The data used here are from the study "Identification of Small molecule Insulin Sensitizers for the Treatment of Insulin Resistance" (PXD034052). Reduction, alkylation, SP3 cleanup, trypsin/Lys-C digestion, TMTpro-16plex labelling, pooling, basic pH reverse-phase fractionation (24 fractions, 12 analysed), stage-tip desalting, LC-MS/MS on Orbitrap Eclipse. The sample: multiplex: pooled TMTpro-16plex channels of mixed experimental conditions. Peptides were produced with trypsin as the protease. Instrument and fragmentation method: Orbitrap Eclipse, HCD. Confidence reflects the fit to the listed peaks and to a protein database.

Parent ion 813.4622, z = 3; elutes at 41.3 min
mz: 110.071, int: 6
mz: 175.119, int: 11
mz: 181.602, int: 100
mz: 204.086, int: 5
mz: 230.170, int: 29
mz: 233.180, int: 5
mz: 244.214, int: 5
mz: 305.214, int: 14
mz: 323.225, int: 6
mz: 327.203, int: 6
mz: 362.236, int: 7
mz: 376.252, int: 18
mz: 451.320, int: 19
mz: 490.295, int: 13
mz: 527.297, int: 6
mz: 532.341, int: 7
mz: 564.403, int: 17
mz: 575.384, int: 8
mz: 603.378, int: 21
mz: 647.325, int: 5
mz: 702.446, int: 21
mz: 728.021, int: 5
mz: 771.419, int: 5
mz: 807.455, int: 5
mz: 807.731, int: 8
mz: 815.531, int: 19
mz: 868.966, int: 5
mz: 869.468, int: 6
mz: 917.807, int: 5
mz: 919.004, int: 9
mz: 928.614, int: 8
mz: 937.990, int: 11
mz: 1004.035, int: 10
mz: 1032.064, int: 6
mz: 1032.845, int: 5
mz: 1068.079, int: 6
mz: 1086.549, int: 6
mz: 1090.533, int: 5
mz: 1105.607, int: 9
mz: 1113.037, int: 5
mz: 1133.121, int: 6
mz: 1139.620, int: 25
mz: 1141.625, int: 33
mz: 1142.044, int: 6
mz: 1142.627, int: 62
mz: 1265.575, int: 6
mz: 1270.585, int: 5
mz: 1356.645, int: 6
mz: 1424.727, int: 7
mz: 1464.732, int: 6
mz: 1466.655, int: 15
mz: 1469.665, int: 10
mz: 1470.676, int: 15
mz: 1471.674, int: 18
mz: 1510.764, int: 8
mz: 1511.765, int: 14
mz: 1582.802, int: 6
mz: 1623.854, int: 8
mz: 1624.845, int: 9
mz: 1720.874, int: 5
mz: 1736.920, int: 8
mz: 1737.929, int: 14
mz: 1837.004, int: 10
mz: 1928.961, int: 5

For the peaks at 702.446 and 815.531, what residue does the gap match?
Subtraction gives 113.085, which matches the residue mass of leucine or isoleucine (L/I) (113.084).

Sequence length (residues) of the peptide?
Residues: 17.

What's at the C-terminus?
Lysine, written K.

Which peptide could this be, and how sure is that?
{"[+304.2071]-ANLVLLSGANEGRC[+57.0215]DLK[+304.2071]": "near certain, 99%"}

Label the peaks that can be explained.
305.21 tag ion
327.20 internal NLV
376.25 b1
451.32 y1
490.30 b2
564.40 y2
575.38 a3
603.38 b3
702.45 b4
807.46 precursor-H2O 3+
815.53 b5
868.97 y13 2+
869.47 y13 2+ isotope
928.61 b6
937.99 b15 2+
1032.06 y16 2+
1510.76 y11
1511.77 y11 isotope
1623.85 y12
1624.85 y12 isotope
1736.92 y13
1737.93 y13 isotope